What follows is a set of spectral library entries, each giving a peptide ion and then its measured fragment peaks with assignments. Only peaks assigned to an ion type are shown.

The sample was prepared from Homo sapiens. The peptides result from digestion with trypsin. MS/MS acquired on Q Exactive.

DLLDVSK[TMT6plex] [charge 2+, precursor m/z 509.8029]
201.123 100 a2
229.118 54 b2
230.171 20 whole tag
342.203 6 b3
376.275 16 y1
457.230 6 b4
463.308 66 y2
562.376 36 y3
677.404 45 y4
790.486 6 y5
Confidence: 98%

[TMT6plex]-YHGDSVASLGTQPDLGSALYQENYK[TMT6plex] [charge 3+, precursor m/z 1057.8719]
101.071 11 immonium Q
136.076 18 immonium Y
141.066 6 AS-H2O internal
159.076 9 AS internal
171.113 6 VA internal
173.128 9 SL-CO internal
185.092 9 PD-CO internal
201.123 10 SL internal
213.087 31 PD internal
230.113 9 TQ internal
230.170 60 whole tag
258.144 8 SVA internal
292.128 5 YQ internal
326.171 9 PDL internal
365.239 6 a1
376.275 36 y1
393.233 25 b1
502.297 12 a2
530.293 26 b2
539.339 28 y2
587.314 10 b3
653.381 31 y3
702.340 89 b4
761.372 6 a5
764.409 5 y4-H2O
771.362 58 b5-H2O
782.425 24 y4
789.373 100 b5
860.446 52 a6
870.430 42 b6-H2O
888.441 61 b6
893.458 15 y5-NH3
910.482 22 y5
931.480 7 a7
959.478 49 b7
1018.513 7 a8
1028.500 79 b8-H2O
1046.511 32 b8
1073.544 22 y6
1141.584 10 b9-H2O
1159.598 8 b9
1186.635 6 y7
1216.605 5 b10
1257.667 7 y8
1299.650 8 b11-H2O
1401.717 9 y10
1428.708 5 b12-NH3
1995.987 5 y16-NH3
Confidence: 99%